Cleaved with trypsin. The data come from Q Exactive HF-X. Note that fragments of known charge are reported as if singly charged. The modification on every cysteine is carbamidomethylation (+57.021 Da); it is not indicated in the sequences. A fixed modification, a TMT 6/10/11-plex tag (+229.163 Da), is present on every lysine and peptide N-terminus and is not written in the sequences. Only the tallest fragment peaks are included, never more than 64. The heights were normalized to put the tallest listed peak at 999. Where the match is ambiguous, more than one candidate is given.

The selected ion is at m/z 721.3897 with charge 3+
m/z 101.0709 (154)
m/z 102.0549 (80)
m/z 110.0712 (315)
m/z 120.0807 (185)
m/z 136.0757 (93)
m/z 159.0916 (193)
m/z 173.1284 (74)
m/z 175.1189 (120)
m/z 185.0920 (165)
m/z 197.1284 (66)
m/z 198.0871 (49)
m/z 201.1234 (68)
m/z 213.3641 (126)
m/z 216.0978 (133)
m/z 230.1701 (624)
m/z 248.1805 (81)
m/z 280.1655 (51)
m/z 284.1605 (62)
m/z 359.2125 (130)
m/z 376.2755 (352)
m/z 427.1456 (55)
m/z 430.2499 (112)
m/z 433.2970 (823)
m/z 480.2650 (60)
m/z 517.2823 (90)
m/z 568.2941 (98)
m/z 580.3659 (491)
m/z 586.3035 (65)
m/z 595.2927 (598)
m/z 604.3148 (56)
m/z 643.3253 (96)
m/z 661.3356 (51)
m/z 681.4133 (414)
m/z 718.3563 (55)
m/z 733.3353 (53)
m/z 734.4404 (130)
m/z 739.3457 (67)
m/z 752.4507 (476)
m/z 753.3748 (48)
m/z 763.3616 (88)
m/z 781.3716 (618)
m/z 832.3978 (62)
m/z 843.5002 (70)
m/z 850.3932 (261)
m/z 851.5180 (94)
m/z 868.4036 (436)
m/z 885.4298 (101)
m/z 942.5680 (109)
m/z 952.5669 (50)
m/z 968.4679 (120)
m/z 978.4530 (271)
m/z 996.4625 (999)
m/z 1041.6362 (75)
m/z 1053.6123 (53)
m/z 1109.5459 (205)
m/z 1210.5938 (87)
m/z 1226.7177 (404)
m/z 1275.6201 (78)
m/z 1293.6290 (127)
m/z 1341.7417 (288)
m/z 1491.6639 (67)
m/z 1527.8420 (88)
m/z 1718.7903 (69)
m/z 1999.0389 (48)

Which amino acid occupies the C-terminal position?
It is lysine (K).

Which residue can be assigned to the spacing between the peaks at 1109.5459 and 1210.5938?
Spacing 101.0479 -> threonine (T), residue mass 101.0477.

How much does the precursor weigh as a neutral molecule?
Neutral mass = 3 × (m/z − 1.00728) = 2161.147 Da.

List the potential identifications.
  SYDWSQITTVATFGK 0.99

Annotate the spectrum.
Imm-Q 101.0709; Imm-F 120.0807; Imm-Y 136.0757; Imm-W 159.0916; int TV-28 173.1284; int SQ-18 198.0871; int TV 201.1234; int SQ 216.0978; whole tag 230.1701; y1 376.2755; y2 433.2970; b2 480.2650; y3 580.3659; b3 595.2927; y4 681.4133; y5-18 734.4404; y5 752.4507; a4 753.3748; b4-18 763.3616; b4 781.3716; b5-18 850.3932; y6 851.5180; b5 868.4036; y7 952.5669; a6 968.4679; b6-18 978.4530; b6 996.4625; y8 1053.6123; b7 1109.5459; b8 1210.5938; b9-18 1293.6290

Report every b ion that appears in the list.
b2, b3, b4, b5, b6, b7 and b8.

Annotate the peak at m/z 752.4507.
m/z 752.4507 is assigned as y5, that is, the last 5 residues (ATFGK), charge 1+.

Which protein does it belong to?
Di-N-acetylchitobiase (CTBS, Q01459), residues 72 to 86.

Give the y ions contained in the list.
y1, y2, y3, y4, y5, y6, y7 and y8.